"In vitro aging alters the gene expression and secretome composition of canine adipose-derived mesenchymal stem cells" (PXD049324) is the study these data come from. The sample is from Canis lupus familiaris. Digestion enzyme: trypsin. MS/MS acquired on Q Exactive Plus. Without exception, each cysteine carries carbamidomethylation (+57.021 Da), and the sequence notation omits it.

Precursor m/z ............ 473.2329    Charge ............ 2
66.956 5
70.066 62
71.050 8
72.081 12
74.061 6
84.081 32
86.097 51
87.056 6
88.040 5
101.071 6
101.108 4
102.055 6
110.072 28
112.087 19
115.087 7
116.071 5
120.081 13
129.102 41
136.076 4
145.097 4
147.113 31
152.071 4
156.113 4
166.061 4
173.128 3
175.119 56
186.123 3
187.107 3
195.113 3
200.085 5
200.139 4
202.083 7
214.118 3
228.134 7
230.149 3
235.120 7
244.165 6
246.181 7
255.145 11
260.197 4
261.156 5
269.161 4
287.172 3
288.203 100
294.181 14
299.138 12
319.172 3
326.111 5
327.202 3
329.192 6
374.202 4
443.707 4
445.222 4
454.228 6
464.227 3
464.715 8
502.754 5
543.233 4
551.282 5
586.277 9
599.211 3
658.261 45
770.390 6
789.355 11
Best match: RPCEDLR
Posterior probability: 85%
Close rivals: none close
Modified residues: only the fixed ones
Chemical formula: C37H64N14O13S
Matched intensity: 48%
Bond coverage: 4 of 6
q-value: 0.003
Precursor neutral mass: 944.451 Da
Peak labels:
- Imm-P, 70.066
- Imm-L/I, 86.097
- Imm-D, 88.040
- Imm-E, 102.055
- Imm-R-NH3, 112.087
- y1, 175.119
- y2, 288.203
- prec-H2O++, 464.227
- prec-NH3++, 464.715
- b4, 543.233
- b5, 658.261
- y6, 789.355